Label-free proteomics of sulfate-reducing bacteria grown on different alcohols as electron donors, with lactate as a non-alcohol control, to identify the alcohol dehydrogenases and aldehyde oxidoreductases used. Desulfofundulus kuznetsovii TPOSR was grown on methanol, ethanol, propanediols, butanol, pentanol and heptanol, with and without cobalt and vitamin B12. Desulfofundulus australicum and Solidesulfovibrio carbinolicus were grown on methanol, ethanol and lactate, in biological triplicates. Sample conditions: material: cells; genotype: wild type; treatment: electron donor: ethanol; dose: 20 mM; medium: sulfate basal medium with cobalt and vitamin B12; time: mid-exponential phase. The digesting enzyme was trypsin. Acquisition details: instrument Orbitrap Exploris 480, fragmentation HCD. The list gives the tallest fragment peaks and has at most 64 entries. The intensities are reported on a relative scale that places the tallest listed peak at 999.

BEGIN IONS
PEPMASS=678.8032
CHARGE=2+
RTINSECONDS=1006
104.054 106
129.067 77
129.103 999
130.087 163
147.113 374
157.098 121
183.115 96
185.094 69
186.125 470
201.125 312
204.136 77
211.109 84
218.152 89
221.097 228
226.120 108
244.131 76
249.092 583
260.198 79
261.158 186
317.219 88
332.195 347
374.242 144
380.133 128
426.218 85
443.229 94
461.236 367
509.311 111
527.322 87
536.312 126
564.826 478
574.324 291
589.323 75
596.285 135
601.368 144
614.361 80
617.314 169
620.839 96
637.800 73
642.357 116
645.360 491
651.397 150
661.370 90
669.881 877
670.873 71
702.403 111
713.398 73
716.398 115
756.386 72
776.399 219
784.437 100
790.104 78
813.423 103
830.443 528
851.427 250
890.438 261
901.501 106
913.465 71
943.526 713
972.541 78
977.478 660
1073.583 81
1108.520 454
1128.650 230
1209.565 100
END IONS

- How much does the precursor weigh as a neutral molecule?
  Neutral mass = 2 × (m/z − 1.00728) = 1355.592 Da.

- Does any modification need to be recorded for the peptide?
  The answer is yes: oxidation on M1.

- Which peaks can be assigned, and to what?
  * 147.113 = y1
* 204.136 = y2
* 261.158 = y3
* 332.195 = y4
* 461.236 = y5
* 574.324 = y6
* 645.360 = y7
* 776.399 = y8
* 890.438 = y9
* 977.478 = y10
* 1108.520 = y11
* 1209.565 = y12
* 249.092 = b2
* 380.133 = b3
* 129.103 = y1-18
* 130.087 = y1-17
* 186.125 = y2-18
* 244.131 = y3-17
* 443.229 = y5-18
* 596.285 = y12-18(2+)
* 185.094 = b2-64
* 221.097 = a2
* 104.054 = imm(M)

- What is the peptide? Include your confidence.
  * M(+15.99)TMSNMAIEAGGK | 0.99
Likely co-fragmented peptide: EVGKLNDNLGGIK/2 at m/z 678.88, with y2 260.198, y3 317.219, y4 374.242, b5 527.322, y6 601.368, y7 716.398, y8 830.443, y9 943.526, y11 1128.650